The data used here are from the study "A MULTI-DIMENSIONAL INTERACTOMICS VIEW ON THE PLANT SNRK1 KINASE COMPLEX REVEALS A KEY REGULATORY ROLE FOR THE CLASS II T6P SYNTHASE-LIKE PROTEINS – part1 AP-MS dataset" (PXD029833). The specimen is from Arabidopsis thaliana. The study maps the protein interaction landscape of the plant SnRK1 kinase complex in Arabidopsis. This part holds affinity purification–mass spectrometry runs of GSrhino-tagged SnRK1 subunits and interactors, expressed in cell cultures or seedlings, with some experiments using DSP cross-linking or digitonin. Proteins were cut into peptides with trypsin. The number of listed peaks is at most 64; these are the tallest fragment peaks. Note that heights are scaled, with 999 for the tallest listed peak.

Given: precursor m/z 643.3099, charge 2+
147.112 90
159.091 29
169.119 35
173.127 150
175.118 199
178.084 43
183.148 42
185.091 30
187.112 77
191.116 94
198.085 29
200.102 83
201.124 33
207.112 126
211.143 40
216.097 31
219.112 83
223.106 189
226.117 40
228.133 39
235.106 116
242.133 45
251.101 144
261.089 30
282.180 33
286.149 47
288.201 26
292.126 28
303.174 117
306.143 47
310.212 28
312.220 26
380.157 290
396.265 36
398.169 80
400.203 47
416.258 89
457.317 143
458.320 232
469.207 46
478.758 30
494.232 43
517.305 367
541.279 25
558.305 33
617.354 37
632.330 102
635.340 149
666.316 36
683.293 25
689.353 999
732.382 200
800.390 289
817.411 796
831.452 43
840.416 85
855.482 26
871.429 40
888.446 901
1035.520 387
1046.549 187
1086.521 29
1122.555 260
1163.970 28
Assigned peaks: y1 175.12; int(FA-CO) 191.12; int(AQ) 200.10; int(SF-CO) 207.11; int(FA) 219.11; a2 223.11; int(SF) 235.11; b2 251.10; y2-NH3 286.15; y2 303.17; int(SFA) 306.14; b3-H2O 380.16; b3 398.17; y7-H2O++ 400.20; y3 416.26; b4 469.21; y4 517.31; y5 632.33; y6 689.35; y7-NH3 800.39; y7 817.41; y8-NH3 871.43; y8 888.45; y9 1035.52; y10 1122.56
Top candidate: YSFAQGDTLQR
Assignment confidence: 0.99
Chemical formula: C56H84N16O19 | Monoisotopic mass: 1284.6099 Da | Share of listed intensity explained: 72% | Bond coverage: 10 of 10 | Measured neutral mass: 1284.605 Da | Specificity: one end was not made by the enzyme | Order taken from the database: none